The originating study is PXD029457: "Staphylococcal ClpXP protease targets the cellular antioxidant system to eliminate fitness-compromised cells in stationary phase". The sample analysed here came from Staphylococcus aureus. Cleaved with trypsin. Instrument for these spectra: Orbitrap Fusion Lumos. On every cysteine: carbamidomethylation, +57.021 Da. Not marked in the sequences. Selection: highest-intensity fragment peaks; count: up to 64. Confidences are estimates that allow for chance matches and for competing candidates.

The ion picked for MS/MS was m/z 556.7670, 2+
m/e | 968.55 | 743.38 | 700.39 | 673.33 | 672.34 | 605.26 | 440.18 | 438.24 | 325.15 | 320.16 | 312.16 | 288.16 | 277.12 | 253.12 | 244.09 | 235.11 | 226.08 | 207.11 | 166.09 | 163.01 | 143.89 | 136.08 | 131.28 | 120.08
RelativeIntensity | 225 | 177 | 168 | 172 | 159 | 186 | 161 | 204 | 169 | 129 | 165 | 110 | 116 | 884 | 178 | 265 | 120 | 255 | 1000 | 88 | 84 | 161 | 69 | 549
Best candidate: ENVDFIAASF 90%
Modifications: none
Chemical formula: C51H73N11O17
Calculated mass: 1111.5186 Da
Share of listed intensity explained: 61%
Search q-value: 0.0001
Taxon: Staphylococcus aureus
Precursor neutral mass: 1111.519 Da
Specificity: one end was not made by the enzyme
Stretches of unproven order: E1-N2, V3-F5, I6-A8
Peaks accounted for:
120.08 Imm-F
166.09 y1
226.08 b2-18
235.11 y2-18
244.09 b2
253.12 y2
325.15 b3-18
440.18 b4-18
605.26 b5